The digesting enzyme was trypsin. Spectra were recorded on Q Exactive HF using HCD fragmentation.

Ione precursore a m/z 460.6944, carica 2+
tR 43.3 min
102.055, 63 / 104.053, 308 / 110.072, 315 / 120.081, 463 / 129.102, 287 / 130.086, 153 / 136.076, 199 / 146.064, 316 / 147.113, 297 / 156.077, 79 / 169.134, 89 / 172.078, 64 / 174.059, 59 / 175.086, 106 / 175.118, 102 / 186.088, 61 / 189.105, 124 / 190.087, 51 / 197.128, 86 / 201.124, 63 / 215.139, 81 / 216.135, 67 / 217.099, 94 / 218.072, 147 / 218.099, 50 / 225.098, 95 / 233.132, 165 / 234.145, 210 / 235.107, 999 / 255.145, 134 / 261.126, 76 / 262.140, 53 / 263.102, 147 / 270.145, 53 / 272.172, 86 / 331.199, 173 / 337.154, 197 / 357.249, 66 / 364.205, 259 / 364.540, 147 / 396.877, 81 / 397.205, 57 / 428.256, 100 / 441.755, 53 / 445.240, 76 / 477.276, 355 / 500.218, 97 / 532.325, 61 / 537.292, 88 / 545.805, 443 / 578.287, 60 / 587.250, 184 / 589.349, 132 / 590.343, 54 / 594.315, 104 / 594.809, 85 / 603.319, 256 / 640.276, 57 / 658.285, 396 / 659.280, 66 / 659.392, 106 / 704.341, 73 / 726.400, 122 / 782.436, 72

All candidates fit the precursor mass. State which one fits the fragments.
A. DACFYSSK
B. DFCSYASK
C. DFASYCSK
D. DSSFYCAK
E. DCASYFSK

C fits best. The counts of b and y ions that match are 2 for A, 4 for B, 7 for C, 1 for D and 2 for E.

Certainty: 0.99
Interpreted peaks: imm. F = 120.081; y1-H2O = 129.102; y1-NH3 = 130.086; imm. Y = 136.076; y1 = 147.113; y2-H2O = 216.135; y2 = 234.145; a2 = 235.107; b2 = 263.102; y3 = 337.154; y4 = 500.218; y5 = 587.250; y6-H2O = 640.276; y6 = 658.285